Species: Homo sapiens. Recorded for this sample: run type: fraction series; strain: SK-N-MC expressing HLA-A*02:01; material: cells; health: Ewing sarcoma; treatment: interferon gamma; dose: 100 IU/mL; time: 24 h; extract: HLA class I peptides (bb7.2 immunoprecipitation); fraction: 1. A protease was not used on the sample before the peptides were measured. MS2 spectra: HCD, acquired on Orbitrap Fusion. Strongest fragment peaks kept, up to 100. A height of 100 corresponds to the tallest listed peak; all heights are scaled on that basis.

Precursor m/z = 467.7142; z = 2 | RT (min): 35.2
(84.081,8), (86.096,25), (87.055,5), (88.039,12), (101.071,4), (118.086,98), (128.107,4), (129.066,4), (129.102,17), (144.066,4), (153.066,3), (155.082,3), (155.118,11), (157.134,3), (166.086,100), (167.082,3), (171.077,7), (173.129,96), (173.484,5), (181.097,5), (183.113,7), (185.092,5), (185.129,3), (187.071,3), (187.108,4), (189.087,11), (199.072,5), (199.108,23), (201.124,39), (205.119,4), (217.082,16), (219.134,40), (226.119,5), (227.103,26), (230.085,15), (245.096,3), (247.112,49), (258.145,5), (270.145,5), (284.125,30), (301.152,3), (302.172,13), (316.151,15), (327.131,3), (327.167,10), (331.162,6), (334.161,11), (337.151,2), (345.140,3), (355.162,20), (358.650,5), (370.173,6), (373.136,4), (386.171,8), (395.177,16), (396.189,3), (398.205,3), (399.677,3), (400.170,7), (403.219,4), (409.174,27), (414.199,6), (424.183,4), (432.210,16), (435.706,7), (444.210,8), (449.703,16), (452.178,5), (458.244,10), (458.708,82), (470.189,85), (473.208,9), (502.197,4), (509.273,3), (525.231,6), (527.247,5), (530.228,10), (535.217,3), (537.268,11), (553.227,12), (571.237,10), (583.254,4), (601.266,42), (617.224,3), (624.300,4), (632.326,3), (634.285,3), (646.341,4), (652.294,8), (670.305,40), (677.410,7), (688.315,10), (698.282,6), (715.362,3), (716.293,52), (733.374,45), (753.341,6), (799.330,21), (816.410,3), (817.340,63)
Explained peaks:
y1	118.086
internal PEGAD	470.189
p-18^2	458.708
b8	817.340
b7	716.293
b2	247.112
b6	601.266
y2	219.134
y7-18	670.305
y2-18	201.124
internal PEG	284.125
b8-18	799.330
internal PEGA	355.162
y3-18	316.151
Imm-D	88.039
y3	334.161
b6-64	537.268
internal PEGADT	571.237
y7	688.315
b5	530.228
b4	473.208
y5-18	444.210
b7-64	652.294
b2-64	183.113
b8-64	753.341
b7-18	698.282
internal EGAD	373.136
b6-18	583.254
internal GADT	345.140
Best candidate: VM[+15.9949]PEGADTV, 0.99
Modified residues: oxidation on M2; Elemental formula: C38H63N9O16S; Calculated monoisotopic mass: 933.4113 Da; Precursor mass error: +2.7 ppm; Explained intensity: 52%; Bonds covered: 6 of 8; From protein: Protein ENL (MLLT1, Q03111); Protein positions: 143-151; Protein's organism: Homo sapiens; Measured neutral mass: 933.414 Da
Looks chimeric with: SLSDKTPSV, 2+, precursor 467.25. Ions: y2 205.119, y3 302.172, y4 403.219, b6 632.326, y6 646.341, y7 733.374, b8 816.410